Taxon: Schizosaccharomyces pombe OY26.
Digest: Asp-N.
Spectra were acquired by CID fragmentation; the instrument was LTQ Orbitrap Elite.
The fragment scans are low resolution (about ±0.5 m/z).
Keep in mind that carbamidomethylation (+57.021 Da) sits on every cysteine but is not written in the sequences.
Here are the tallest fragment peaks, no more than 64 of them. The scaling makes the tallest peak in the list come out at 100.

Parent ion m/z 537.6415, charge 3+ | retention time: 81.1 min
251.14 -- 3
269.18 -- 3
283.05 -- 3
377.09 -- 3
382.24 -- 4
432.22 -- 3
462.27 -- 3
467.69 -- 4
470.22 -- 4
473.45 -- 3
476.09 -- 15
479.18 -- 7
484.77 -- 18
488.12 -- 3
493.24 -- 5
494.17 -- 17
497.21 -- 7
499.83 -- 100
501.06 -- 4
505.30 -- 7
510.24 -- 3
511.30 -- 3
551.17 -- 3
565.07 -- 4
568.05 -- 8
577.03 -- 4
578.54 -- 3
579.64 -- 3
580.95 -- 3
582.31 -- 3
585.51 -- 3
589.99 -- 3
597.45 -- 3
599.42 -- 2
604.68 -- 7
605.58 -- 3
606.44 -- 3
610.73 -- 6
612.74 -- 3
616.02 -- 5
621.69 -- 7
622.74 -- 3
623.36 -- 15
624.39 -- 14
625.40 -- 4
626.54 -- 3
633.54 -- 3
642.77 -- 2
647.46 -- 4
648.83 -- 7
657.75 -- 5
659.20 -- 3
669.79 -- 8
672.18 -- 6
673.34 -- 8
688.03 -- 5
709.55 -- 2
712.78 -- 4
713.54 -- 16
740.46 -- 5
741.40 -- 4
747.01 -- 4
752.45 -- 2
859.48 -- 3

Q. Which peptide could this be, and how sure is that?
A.
  DASGKVTSLKLELHL	very high, 99%

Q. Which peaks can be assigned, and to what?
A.
269.18	y_2 +HL
382.24	y_3 +L
511.30	y_4 +E
752.45	y_6 +KL
669.79	y_12++
859.48	b_9
494.17	b_10++ or b_14+++

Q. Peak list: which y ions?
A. y2, y3, y4, y6 and y12.

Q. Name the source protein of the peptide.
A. Probable glutamate--tRNA ligase, cytoplasmic (gus1, O13775), residues 593 to 607.

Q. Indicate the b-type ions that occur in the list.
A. b9.

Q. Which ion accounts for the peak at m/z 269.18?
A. m/z 269.18 is assigned as y_2, that is, the last 2 residues (HL), charge 1+.